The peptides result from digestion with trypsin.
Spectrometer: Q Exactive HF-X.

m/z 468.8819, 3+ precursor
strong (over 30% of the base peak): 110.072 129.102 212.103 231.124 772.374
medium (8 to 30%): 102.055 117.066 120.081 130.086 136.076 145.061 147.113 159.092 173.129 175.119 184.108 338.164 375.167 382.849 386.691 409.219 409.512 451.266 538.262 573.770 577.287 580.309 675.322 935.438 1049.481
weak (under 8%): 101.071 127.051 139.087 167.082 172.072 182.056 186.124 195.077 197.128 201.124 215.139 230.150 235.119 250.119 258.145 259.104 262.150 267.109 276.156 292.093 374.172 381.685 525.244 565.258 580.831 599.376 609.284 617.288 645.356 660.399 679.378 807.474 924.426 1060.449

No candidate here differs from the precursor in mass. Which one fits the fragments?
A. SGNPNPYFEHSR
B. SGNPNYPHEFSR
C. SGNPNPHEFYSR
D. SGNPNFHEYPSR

B

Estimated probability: 0.99
Fragment annotation: 102.06 (E immonium), 110.07 (H immonium), 117.07 (a(2)), 120.08 (F immonium), 127.05 (b(2)-H2O), 136.08 (Y immonium), 145.06 (b(2)), 172.07 (int(GN)), 175.12 (y(1)), 184.11 (int(NP-CO)), 212.10 (int(NP)), 235.12 (int(PH)), 259.10 (b(3)), 262.15 (y(2)), 267.11 (int(HE)), 338.16 (y(5)^2), 375.17 (int(PNY)), 382.85 (y(9)^3), 386.69 (y(6)^2), 409.22 (y(3)), 525.24 (y(8)^2), 538.26 (y(4)), 565.26 (y(9)-NH3^2), 573.77 (y(9)^2), 675.32 (y(5)), 772.37 (y(6)), 935.44 (y(7)), 1049.48 (y(8))